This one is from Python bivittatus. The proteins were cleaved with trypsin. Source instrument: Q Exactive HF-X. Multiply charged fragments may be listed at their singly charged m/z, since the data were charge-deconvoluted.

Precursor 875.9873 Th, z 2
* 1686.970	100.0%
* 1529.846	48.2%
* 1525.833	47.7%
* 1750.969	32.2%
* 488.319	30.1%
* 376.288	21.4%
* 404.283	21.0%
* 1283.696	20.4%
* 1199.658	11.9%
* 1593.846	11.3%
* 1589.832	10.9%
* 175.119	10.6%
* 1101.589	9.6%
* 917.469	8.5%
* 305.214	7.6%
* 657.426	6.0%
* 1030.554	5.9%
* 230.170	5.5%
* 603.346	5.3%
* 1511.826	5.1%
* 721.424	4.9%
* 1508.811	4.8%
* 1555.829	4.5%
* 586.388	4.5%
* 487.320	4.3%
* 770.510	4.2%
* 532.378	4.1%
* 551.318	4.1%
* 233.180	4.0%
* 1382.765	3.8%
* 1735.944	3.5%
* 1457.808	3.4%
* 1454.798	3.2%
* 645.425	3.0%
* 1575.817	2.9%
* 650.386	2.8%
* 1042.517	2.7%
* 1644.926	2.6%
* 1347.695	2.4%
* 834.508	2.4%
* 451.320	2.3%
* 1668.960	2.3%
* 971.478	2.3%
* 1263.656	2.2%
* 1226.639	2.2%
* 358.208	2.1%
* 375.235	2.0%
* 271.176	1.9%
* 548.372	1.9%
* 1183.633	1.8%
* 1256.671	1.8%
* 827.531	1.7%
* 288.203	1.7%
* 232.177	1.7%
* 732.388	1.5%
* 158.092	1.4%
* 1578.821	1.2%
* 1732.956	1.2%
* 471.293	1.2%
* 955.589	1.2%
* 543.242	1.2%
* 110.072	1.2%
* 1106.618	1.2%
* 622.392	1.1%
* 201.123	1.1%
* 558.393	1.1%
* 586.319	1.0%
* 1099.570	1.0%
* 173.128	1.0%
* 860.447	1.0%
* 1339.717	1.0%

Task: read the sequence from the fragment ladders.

A precursor at m/z 875.9873 with charge 2+ means a neutral mass of 1749.960 Da.

y series, C-terminal end first, starting from the mass of water plus a proton (19.018):
y1 175.119: +156.101 = R
y2 288.203: +113.084 = L/I
y3 375.235: +87.032 = S
y4 488.319: +113.084 = L/I
y5 603.346: +115.027 = D
y6 732.388: +129.042 = E
y7 860.447: +128.059 = Q
y8 917.469: +57.022 = G
y9 1030.554: +113.085 = L/I
y10 1101.589: +71.035 = A
y12 1347.695: +246.106 = maybe M(+15.99) + V; order not shown
The last y ion falls 403.27 short of MH+, which corresponds to V with the terminal +304.21

b-ion ladder, read starting at the N-terminus, from a single proton (1.007):
b1 404.283: +403.276 = V with the terminal +304.21
b2 551.318: +147.035 = M(+15.99)
b3 650.386: +99.068 = V
b4 721.424: +71.038 = A
b5 834.508: +113.084 = L/I
b 1263.656: +429.148 = an unread stretch

For the matched peptide, [+304.2071]-VM[+15.9949]VALGQEDLSIR, the calculated mass is 1749.962 Da. Caveat: nothing in these steps tells L from I.

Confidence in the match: 99%
Peak labels:
* 1750.969 = precursor
* 488.319 = y4
* 376.288 = a1
* 404.283 = b1
* 1283.696 = y12-64
* 1199.658 = b9-64
* 175.119 = y1
* 1101.589 = y10
* 917.469 = y8
* 305.214 = tag ion
* 657.426 = b4-64
* 1030.554 = y9
* 603.346 = y5
* 721.424 = b4
* 586.388 = b3-64
* 487.320 = b2-64
* 770.510 = b5-64
* 551.318 = b2
* 650.386 = b3
* 1347.695 = y12
* 834.508 = b5
* 1263.656 = b9
* 358.208 = y3-17
* 375.235 = y3
* 271.176 = y2-17
* 1183.633 = y11-17
* 827.531 = b6-64
* 288.203 = y2
* 732.388 = y6
* 158.092 = y1-17
* 471.293 = y4-17
* 955.589 = b7-64
* 622.392 = a3
* 586.319 = y5-17
* 860.447 = y7